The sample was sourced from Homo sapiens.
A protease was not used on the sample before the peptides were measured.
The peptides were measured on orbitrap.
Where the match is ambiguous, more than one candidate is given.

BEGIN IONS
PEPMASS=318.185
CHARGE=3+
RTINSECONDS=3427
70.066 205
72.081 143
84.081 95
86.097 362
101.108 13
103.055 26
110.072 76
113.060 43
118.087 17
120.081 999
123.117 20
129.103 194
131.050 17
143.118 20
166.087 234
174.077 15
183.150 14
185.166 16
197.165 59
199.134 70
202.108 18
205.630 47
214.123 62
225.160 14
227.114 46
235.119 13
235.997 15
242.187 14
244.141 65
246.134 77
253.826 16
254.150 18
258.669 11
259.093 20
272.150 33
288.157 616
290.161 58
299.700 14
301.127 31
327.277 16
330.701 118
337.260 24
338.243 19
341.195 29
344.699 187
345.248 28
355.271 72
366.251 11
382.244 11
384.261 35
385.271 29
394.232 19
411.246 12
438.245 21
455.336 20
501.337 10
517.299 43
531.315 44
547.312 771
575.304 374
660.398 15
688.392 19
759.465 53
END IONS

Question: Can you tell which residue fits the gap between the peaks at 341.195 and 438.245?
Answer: For a gap of 97.050, the match is proline (P), with residue mass 97.053.

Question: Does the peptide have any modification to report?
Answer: No, there is none to report.

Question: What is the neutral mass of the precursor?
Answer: Mass (neutral) 951.533 Da, computed as (m/z − 1.00728) × 3.

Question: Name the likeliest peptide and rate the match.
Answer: SRPPHLVF
Estimated probability: 99%

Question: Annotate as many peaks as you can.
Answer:
120.081: imm F
547.312: a5
288.157: b5^2
575.304: b5
86.097: imm L/I
166.087: y1
70.066: imm P
344.699: b6^2
72.081: imm V
110.072: imm H
244.141: b2
227.114: b2-NH3
341.195: b3
438.245: b4
688.392: b6
394.232: b7^2
660.398: a6
235.119: int(PH)

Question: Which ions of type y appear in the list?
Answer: y1.

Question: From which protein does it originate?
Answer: Arylsulfatase B (ARSB, P15848), residues 42 to 49.